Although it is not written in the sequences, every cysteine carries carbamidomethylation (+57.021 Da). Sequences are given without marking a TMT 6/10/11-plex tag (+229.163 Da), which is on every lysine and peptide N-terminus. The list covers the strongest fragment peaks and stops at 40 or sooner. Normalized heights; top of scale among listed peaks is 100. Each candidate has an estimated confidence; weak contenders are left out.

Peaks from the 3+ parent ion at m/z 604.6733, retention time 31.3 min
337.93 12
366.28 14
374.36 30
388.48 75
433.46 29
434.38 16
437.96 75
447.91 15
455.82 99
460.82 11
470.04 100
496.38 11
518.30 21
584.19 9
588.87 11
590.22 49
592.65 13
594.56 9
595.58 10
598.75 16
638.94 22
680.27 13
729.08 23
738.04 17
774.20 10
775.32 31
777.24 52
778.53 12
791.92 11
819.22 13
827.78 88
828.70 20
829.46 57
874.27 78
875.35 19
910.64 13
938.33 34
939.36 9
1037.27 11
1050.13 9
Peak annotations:
470.04	b4++
874.27	y8+
437.96	y8++
777.24	y7+
938.33	b4+
775.32	b3+
638.94	b8++
518.30	b5++
875.35	y8+ iso1
738.04	b10++
598.75	p-H2O+++
680.27	y6+
819.22	b11++
337.93	y2+ or b2++
1037.27	y9+
939.36	b4+ iso1
Rank 1: KSTYPPSGPTYR, firm
Chemical formula: C77[13C]8H132N18[15N]2O23 | Calculated monoisotopic mass: 1810.9983 Da | Precursor error: -0.1 ppm | Matched intensity: 45% | Bond coverage: 7 of 11 | From protein: Acid ceramidase (ASAH1, Q13510) | Position in protein: 33-44 | Neutral mass: 1810.998 Da | Order not fixed by the main ion series: K1-T3, S7-G8, P9-T10

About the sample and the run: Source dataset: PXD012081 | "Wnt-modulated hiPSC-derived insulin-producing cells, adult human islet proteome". Source organism: Homo sapiens. Sample conditions: run type: fraction series; material: hiPSC-derived pancreatic endocrine cells and adult pancreatic islets (mixed in TMT pool); extract: basic pH reversed-phase peptide fraction. Proteolysis was carried out with trypsin. Spectra from Orbitrap Fusion, fragmentation method CID. Expect fragment mass errors of up to 0.5 m/z.